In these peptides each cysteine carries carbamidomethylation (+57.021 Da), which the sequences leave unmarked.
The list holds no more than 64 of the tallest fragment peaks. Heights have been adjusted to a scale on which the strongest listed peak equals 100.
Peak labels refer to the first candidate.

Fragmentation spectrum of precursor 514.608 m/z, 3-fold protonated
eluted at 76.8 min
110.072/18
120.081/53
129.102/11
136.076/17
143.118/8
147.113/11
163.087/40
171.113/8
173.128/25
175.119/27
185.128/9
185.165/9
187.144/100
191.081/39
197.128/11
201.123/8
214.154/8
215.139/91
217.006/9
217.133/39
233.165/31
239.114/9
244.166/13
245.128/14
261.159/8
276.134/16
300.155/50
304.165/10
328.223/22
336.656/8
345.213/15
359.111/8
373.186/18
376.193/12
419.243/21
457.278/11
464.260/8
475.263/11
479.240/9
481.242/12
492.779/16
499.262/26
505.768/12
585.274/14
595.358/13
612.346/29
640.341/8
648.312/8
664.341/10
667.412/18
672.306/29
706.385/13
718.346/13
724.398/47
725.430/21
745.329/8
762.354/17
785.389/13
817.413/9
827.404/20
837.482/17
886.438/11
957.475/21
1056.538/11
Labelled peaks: 110.072 (imm. H), 120.081 (imm. F), 175.119 (y1+), 217.133 (a2+), 245.128 (b2+), 336.656 (y6++), 373.186 (b3+), 479.240 (y9++), 585.274 (y5+), 640.341 (y12-H2O++), 672.306 (y6+), 785.389 (y7+), 886.438 (y8+), 957.475 (y9+), 1056.538 (y10+)
Candidate peptides:
1. PFQLVATLSGHTDR, near certain, 99%
Modified residues: none; Molecular formula: C68H108N20O21; Theoretical neutral mass: 1540.7998 Da; Explained intensity: 23%; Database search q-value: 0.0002; Source protein: Probable cytosolic iron-sulfur protein assembly protein 1 (CIA1, A0A0F7SS68); Residues the ladder does not order: P1-F2, G10-D13

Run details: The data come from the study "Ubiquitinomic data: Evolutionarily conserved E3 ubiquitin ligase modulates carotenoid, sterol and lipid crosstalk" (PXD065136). The sample was taken from Phaffia rhodozyma. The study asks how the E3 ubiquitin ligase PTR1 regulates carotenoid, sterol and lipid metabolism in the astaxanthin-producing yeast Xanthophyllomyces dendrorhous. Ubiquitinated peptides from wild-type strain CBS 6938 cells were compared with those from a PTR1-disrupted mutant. Sample details: strain: CBS 6938; genotype: wild type; material: cells; time: 12 h culture; extract: K-ε-GG ubiquitin remnant peptide enrichment. The peptides result from digestion with trypsin. Recorded with HCD fragmentation (instrument: Q Exactive HF-X).